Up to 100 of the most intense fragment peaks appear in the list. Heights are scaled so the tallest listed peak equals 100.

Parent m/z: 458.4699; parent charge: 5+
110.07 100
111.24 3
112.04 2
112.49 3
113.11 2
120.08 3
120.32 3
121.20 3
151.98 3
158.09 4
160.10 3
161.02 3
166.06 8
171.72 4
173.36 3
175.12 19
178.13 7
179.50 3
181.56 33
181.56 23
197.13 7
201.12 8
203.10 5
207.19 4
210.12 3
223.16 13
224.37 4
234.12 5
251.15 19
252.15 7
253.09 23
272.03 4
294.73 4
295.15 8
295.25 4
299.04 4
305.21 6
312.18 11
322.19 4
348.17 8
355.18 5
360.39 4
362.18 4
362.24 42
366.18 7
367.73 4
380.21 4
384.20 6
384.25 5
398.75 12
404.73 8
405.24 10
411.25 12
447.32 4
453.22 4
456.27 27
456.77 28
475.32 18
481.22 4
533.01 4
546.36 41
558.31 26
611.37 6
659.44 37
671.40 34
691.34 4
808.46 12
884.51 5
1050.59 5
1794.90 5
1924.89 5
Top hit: (+304.21)-GLALHDILTEIHLFVHR
Certainty: very high, 99%
Explained intensity: 68%
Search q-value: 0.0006
Species: Homo sapiens
Neutral mass: 2287.313 Da
Assignments: [(110.07, "imm H"), (120.08, "imm F"), (158.09, "y1-17"), (175.12, "y1"), (223.16, "int(LH-28)"), (251.15, "int(LH)"), (253.09, "int(HD)"), (295.15, "y2-17"), (305.21, "whole tag"), (312.18, "y2"), (322.19, "int(ALH)"), (362.24, "b1"), (366.18, "int(LHD)"), (384.20, "int(FVH)"), (398.75, "b5^2+"), (404.73, "y6^2+"), (411.25, "y3"), (447.32, "a2"), (456.27, "b6^2+"), (456.77, "b6^2+ isotope"), (475.32, "b2"), (546.36, "b3"), (558.31, "y4"), (659.44, "b4"), (671.40, "y5"), (808.46, "y6"), (1050.59, "y8")]

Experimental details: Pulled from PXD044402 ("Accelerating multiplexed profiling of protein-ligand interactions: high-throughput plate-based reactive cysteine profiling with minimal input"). Origin (species): Homo sapiens. Digestion protease: trypsin. Fragmentation: HCD; instrument: Orbitrap Eclipse.